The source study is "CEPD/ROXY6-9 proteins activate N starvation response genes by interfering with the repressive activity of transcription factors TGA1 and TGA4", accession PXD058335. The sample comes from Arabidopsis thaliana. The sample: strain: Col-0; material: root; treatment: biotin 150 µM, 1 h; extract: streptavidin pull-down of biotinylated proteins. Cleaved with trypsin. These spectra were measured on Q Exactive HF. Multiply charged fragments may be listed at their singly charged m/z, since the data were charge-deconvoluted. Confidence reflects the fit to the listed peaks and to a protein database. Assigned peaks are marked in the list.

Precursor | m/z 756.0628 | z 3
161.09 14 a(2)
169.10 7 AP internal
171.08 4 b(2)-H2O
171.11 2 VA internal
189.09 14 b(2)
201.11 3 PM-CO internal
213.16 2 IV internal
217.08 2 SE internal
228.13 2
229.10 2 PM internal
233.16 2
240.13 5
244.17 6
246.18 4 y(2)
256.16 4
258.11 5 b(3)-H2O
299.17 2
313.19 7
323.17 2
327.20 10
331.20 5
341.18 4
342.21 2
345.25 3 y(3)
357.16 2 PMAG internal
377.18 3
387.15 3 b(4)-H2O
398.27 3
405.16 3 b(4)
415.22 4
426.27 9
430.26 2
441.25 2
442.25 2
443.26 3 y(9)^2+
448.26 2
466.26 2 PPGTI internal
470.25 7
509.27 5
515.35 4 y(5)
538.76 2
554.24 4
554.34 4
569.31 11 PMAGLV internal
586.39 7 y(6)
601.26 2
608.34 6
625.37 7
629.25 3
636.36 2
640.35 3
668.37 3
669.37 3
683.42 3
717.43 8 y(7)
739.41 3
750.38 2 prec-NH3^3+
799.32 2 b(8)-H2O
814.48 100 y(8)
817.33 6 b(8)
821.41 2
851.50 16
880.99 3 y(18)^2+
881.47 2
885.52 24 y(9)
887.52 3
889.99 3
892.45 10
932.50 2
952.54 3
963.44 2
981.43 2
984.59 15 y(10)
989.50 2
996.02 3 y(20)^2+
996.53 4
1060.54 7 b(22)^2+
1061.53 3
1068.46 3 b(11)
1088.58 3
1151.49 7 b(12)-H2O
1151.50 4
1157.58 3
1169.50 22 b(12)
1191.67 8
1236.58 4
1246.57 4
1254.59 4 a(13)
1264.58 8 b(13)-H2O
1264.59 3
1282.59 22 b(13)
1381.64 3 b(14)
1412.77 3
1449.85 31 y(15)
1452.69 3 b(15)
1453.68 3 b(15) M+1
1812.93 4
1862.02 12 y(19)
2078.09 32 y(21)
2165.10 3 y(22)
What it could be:
- TSSETSSHPPGTIVAPMAGLVVK	99%
Mods: none | Molecular formula: C98H164N26O33S | Error: -0.4 ppm | Matched intensity: 65% | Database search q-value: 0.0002